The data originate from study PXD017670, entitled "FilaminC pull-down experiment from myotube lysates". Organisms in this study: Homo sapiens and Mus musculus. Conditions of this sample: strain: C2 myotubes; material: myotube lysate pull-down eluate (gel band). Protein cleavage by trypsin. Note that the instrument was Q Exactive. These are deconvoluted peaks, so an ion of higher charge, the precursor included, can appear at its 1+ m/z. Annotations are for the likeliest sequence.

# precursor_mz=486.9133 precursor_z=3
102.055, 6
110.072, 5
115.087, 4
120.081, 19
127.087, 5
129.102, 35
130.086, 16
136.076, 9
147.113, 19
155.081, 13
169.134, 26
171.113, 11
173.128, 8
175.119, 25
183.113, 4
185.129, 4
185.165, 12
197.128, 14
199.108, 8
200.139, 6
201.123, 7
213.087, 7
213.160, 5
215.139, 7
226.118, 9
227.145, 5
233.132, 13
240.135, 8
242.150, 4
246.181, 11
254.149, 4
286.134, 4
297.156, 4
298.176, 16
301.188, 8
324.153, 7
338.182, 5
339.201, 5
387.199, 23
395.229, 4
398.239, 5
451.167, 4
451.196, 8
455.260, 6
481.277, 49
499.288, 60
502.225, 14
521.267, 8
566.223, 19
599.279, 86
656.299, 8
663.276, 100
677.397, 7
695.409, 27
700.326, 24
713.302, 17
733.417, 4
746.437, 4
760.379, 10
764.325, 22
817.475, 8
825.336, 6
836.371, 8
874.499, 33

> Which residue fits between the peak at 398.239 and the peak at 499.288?
The two peaks differ by 101.049; this matches threonine (T), residue mass 101.048.

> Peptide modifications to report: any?
Yes. On the peptide: oxidation on M11.

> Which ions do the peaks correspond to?
y5: 663.276
y5-CH4SO: 599.279
b5: 499.288
b5-H2O: 481.277
b7: 695.409
y1: 175.119
y6-CH4SO: 700.326
y3-CH4SO: 387.199
y6: 764.325
y4: 566.223
internal TPV: 298.176
y4-CH4SO: 502.225
y3: 451.196
b3: 301.188
b7-H2O: 677.397
b2: 200.139
imm E: 102.055
b4: 398.239
b7-H2O^2: 339.201
internal PTPV: 395.229
b2-NH3: 183.113

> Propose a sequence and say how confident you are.
KATPTPVTPDM[Oxidation]ER [confident, 99%]